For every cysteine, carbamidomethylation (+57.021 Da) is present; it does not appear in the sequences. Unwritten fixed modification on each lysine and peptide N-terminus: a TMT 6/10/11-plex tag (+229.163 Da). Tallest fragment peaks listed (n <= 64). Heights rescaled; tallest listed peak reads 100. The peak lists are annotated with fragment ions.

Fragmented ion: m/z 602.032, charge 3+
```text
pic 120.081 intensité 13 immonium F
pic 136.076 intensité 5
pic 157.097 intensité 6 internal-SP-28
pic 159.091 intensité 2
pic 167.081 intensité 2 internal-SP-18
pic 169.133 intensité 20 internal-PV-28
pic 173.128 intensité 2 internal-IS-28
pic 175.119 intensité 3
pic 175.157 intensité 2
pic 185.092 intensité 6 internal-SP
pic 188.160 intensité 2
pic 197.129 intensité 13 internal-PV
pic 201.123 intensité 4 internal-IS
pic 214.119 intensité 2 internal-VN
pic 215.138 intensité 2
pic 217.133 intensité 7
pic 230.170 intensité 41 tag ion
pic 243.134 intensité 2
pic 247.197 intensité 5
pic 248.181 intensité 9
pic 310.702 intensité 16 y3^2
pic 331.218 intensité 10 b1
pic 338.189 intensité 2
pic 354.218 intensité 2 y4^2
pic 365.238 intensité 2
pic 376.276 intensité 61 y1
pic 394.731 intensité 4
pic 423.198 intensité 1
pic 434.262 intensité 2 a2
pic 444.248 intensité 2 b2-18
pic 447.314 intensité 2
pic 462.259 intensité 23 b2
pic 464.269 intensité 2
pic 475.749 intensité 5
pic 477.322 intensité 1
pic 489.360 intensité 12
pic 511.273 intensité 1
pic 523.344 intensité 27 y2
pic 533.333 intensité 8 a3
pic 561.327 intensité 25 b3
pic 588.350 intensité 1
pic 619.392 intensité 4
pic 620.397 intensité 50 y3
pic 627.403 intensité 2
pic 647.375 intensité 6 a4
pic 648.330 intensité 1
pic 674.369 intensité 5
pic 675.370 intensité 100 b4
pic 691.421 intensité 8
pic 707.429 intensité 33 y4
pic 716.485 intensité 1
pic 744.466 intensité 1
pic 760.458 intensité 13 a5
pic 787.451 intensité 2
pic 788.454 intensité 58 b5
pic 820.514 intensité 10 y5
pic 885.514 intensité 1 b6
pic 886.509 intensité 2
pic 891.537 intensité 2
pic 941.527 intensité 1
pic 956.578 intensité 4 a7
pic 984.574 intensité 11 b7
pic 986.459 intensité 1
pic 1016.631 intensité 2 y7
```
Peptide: TMVNLPVISPFK
Match confidence: almost certain, 99%
Calculated mass: 1803.0734 Da | Backbone bonds with an ion: 11 of 11 | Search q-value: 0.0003 | Protein's organism: Homo sapiens

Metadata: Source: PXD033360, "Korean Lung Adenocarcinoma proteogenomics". Sample: Homo sapiens. Experimental condition: material: lung tissue; clinical group: never-smoker lung adenocarcinoma without EGFR or ALK alteration; extract: tryptic peptides, high-pH reversed-phase fraction, global proteome; fraction: 6. Digestion enzyme: trypsin. Data were collected with HCD fragmentation on Q Exactive.